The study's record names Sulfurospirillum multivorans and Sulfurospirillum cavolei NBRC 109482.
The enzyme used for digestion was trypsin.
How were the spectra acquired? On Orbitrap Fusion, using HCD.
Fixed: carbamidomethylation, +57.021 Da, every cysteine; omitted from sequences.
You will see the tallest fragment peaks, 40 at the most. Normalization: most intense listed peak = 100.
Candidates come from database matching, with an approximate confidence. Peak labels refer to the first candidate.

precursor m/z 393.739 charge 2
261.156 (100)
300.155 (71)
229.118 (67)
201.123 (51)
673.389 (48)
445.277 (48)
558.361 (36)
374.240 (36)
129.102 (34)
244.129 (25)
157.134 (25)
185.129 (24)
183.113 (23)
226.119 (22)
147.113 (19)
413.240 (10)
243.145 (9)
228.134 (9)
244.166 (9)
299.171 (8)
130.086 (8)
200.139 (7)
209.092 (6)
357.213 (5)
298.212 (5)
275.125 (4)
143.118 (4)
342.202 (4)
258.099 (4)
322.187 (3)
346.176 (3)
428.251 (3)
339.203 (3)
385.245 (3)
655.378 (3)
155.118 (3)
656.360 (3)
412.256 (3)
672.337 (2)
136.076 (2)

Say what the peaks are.
147.113 y(1) +K; 261.156 y(2) +N; 374.240 y(3) +I; 445.277 y(4) +A; 558.361 y(5) +I; 673.389 y(6) +D; 229.118 b(2) +ID; 342.202 b(3) +I; 413.240 b(4) +A; 129.102 y(1)-H2O; 130.086 y(1)-NH3; 243.145 y(2)-H2O; 244.129 y(2)-NH3; 357.213 y(3)-NH3; 428.251 y(4)-NH3; 655.378 y(6)-H2O; 656.360 y(6)-NH3; 201.123 a(2); 385.245 a(4); 157.134 int IA-CO; 185.129 int IA; 200.139 int IN-CO; 228.134 int IN; 298.212 int IAI; 299.171 int AIN; 300.155 int DIA; 412.256 int IAIN

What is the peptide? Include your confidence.
IDIAINK (99%)

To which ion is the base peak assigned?
The signal at m/z 261.156 corresponds to y(2), namely the last 2 residues (NK), charge 1+.

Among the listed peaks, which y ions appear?
y1, y2, y3, y4, y5 and y6.